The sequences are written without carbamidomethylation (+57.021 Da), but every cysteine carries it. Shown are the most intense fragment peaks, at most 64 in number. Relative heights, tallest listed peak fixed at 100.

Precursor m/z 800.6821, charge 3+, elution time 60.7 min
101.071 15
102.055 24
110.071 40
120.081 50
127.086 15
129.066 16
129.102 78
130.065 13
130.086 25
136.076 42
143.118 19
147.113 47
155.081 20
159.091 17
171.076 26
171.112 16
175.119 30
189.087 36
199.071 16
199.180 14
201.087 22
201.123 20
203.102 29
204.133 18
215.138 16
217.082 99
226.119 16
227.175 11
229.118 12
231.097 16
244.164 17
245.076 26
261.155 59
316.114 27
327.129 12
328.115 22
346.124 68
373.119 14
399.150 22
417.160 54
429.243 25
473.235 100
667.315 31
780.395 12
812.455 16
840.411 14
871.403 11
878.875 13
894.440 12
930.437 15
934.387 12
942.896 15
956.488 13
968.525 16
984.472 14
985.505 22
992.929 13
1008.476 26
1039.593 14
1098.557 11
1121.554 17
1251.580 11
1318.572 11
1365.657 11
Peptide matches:
  TDEAVECTEDELNNLGHPDNK - confident, 99%
PTMs: only the fixed ones
Elemental formula: C96H150N28O42S
Monoisotopic mass: 2399.0183 Da
Precursor mass error: +2.6 ppm
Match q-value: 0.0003
Source protein: Mucosa-associated lymphoid tissue lymphoma translocation protein 1 (MALT1, Q9UDY8)
Residues: 311-331
Precursor neutral mass: 2399.024 Da
Residues the ladder does not order: T1-D2, E6-E11, G16-H17, P18-D19
Peak assignments:
101.071 15 n/a
102.055 24 imm E
110.071 40 imm H
120.081 50 n/a
127.086 15 n/a
129.066 16 n/a
129.102 78 y1-H2O
130.065 13 n/a
130.086 25 y1-NH3
136.076 42 n/a
143.118 19 int(AV-CO)
147.113 47 y1
155.081 20 n/a
159.091 17 n/a
171.076 26 n/a
171.112 16 int(AV)
175.119 30 n/a
189.087 36 a2
199.071 16 b2-H2O
199.180 14 n/a
201.087 22 int(EA)
201.123 20 int(VE-CO)
203.102 29 int(TE-CO)
204.133 18 n/a
215.138 16 n/a
217.082 99 b2
226.119 16 n/a
227.175 11 n/a
229.118 12 int(VE)
231.097 16 int(TE)
244.164 17 n/a
245.076 26 int(DE)
261.155 59 y2
316.114 27 int(DEA)
327.129 12 int(PDN)
328.115 22 b3-H2O
346.124 68 b3
373.119 14 n/a
399.150 22 b4-H2O
417.160 54 b4
429.243 25 n/a
473.235 100 y4
667.315 31 y6
780.395 12 y7
812.455 16 n/a
840.411 14 n/a
871.403 11 n/a
878.875 13 n/a
894.440 12 y8
930.437 15 n/a
934.387 12 y16-NH3^2+
942.896 15 y16^2+
956.488 13 n/a
968.525 16 n/a
984.472 14 n/a
985.505 22 n/a
992.929 13 n/a
1008.476 26 y9
1039.593 14 n/a
1098.557 11 n/a
1121.554 17 y10
1251.580 11 n/a
1318.572 11 n/a
1365.657 11 n/a

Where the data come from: Source species: Homo sapiens. Experimental condition: strain: VCaP; material: prostate cancer cell line. enzyme=trypsin. MS2 spectra: HCD, acquired on Q Exactive Plus.